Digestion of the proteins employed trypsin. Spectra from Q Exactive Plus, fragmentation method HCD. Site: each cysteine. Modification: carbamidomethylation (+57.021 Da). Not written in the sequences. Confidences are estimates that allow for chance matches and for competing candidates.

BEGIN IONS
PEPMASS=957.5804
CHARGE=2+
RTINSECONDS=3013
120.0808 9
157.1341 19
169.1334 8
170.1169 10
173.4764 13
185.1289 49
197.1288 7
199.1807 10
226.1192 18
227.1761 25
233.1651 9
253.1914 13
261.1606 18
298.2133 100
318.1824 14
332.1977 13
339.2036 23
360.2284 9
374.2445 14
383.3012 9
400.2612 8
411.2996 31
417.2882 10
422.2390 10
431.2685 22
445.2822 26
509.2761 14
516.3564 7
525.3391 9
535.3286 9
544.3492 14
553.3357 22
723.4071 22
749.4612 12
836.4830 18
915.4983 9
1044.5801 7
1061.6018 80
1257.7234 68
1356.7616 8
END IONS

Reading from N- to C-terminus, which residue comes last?
K = lysine.

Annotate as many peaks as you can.
b3 at 298.2133, y8 at 1061.6018, y10 at 1257.7234, b2 at 185.1289, b4 at 411.2996, internal II at 227.1761, internal PQL at 339.2036, internal PQLK[+86.0368] at 553.3357, y5 at 723.4071, a2 at 157.1341, internal PQ at 226.1192, internal IF at 261.1606, y6 at 836.4830, internal IIF at 374.2445, y4 at 509.2761, internal PVPQLK[+86.0368] at 749.4612, y3 at 422.2390, internal II-CO at 199.1807, internal IFV at 360.2284, imm(F) at 120.0808, internal IF-CO at 233.1651, internal PVPQL at 535.3286, a4 at 383.3012, internal VP-CO at 169.1334, internal VP at 197.1288, y8-NH3 at 1044.5801

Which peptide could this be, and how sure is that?
  AIIIFVPVPQLK[+86.0368]SFQK, 0.90

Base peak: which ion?
Peak at m/z 298.2133, assigned b3: the first 3 residues (AII), charge 1+.